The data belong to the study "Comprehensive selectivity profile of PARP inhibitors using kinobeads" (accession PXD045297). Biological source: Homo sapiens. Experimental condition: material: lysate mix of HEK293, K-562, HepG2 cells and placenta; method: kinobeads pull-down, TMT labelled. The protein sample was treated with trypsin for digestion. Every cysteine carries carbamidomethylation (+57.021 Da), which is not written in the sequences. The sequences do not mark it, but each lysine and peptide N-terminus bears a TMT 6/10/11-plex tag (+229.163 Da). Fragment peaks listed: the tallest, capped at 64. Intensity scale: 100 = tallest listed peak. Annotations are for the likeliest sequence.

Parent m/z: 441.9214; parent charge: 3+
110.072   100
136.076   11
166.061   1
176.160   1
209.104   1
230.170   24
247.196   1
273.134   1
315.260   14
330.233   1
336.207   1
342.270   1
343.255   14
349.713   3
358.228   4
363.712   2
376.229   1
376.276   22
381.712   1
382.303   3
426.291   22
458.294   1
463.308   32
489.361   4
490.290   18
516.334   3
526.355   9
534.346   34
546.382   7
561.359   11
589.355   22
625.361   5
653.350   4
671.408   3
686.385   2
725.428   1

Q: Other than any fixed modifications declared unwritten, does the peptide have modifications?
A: Yes, record oxidation on M2.

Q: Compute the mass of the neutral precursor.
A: Mass (neutral) 1322.742 Da, computed as (m/z − 1.00728) × 3.

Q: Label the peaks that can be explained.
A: 110.072 -> H immonium, 136.076 -> Y immonium, 209.104 -> internal-HA, 230.170 -> cleaved tag, 315.260 -> a1, 336.207 -> y4++, 343.255 -> b1, 376.276 -> y1, 426.291 -> b2-CH4SO, 463.308 -> y2, 490.290 -> b2, 516.334 -> y3-H2O, 534.346 -> y3, 589.355 -> b3-CH4SO, 625.361 -> a3, 653.350 -> b3, 671.408 -> y4

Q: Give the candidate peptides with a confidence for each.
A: IM[Oxidation]YHASK - secure